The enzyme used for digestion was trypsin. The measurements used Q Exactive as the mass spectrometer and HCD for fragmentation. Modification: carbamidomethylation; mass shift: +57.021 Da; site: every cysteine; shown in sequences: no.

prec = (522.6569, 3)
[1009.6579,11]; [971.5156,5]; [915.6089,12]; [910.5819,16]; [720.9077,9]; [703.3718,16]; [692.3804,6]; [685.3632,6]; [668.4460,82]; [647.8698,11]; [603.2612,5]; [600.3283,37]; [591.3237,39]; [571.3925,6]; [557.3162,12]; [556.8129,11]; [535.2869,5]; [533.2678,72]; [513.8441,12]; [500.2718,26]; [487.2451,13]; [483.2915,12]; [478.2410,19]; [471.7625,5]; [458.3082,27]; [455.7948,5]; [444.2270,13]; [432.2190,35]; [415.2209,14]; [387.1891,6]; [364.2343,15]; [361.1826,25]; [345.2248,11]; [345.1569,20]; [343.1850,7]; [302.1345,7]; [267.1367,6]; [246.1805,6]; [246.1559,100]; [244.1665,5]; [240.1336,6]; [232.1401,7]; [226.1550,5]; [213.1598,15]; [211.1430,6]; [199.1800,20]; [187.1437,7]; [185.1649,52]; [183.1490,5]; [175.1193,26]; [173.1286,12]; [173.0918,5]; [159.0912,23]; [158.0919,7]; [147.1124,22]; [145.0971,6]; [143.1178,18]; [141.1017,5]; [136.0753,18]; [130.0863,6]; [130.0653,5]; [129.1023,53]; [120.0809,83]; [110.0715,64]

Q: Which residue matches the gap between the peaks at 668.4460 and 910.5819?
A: It works out to 242.1359, which fits lysine (K) with a diglycine remnant of ubiquitin (residue mass 242.1379).

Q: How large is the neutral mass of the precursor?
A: (m/z − 1.00728) × 3 = 1564.949 Da.

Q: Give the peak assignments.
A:
  158.0919 y1-NH3
  159.0912 imm. W
  175.1193 y1
  185.1649 a2
  213.1598 b2
  232.1401 y2
  345.1569 internal-TGW
  345.2248 y3
  444.2270 internal-VTGW
  455.7948 y7 2+
  458.3082 y4
  571.3925 y5
  668.4460 y6
  910.5819 y7
  1009.6579 y8

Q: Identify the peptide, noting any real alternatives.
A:
#1 LVTGWVK(+114.04)PIIIGR (confidence 0.99)
Likely co-fragmented peptide: ILHVDNHIGISIAGLTADAR/4 at m/z 522.29, with y2 246.1559, y3 361.1826, b3 364.2343, y4 432.2190, y5 533.2678, y7 703.3718